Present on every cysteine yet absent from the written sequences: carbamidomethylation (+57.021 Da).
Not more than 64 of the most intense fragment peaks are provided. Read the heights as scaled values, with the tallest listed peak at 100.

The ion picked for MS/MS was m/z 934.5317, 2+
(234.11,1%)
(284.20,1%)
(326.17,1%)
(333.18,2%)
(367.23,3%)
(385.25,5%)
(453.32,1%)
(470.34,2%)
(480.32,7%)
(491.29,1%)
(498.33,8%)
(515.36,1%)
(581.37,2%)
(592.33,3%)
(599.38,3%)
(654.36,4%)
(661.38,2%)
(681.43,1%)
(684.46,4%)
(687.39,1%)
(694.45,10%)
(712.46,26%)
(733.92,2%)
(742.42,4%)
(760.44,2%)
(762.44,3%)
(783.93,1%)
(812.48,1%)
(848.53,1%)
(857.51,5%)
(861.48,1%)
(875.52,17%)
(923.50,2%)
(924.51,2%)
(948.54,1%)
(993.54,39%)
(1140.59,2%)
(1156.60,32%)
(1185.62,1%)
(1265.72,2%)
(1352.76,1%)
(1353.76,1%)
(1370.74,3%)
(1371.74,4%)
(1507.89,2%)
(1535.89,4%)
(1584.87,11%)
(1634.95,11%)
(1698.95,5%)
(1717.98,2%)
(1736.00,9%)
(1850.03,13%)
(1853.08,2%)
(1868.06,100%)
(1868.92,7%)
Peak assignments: [(1868.06, "precursor"), (993.54, "y9"), (1156.60, "y10"), (712.46, "b6"), (875.52, "b7"), (1634.95, "b14"), (1584.87, "y13"), (694.45, "b6-H2O"), (1736.00, "b15"), (498.33, "b5"), (480.32, "b5-H2O"), (857.51, "b7-H2O"), (385.25, "b4"), (654.36, "y6"), (684.46, "a6"), (1371.74, "y11 M+1"), (742.42, "y12²⁺"), (367.23, "b4-H2O"), (1370.74, "y11"), (592.33, "int(TLK[hydroxyisobutyryl]Y)"), (470.34, "a5"), (1717.98, "b15-H2O"), (284.20, "b3"), (491.29, "int(LK[hydroxyisobutyryl]Y)"), (783.93, "y13-H2O²⁺"), (234.11, "y2")]
Assignment: GILTLK[hydroxyisobutyryl]YPIEHGIITN
Match probability: 90%
Modified residues: hydroxyisobutyrylation on K6
Elemental formula: C87H142N20O25
Calculated mass: 1867.0455 Da
Explained intensity: 82%
Bond coverage: 8 of 15
Residues the ladder does not order: G1-L3, P8-E10, H11-I14

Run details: Sample source (organism): Mus musculus. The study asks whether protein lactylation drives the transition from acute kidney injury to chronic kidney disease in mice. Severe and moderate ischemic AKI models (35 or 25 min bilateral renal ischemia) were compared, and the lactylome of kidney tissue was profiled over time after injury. The sample: material: kidney. The proteins had been digested by trypsin. Acquisition instrument: timsTOF Pro. Peaks come from MaxQuant's processed lists, in which most multiply charged fragments are given as 1+.